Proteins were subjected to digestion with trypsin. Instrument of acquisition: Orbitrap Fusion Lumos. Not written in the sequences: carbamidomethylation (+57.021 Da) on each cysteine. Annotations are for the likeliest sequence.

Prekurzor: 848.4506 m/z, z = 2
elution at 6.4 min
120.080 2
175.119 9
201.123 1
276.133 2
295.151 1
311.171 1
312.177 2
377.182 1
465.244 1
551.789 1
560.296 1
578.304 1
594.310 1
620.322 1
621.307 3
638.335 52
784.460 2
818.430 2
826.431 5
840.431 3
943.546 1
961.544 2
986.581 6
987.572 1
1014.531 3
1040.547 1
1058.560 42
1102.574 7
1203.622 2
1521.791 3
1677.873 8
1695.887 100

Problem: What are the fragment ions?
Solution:
- y(1), 175.12
- y(2), 312.18
- y(5), 638.34
- b(2), 201.12
- b(9), 1058.56
- b(10)++, 578.30
- b(13), 1521.79
- y(2)-NH3, 295.15
- y(5)-H2O, 620.32
- y(5)-NH3, 621.31
- y(9)-NH3, 1102.57
- y(9)-NH3++, 551.79
- y(10)-NH3, 1203.62
- b(9)-H2O, 1040.55
- parent, 1695.89
- internal FQ, 276.13
- internal TFQ, 377.18
- immonium F, 120.08

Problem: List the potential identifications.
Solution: VTFQTPLRDPQTHR
Match confidence: high, 99%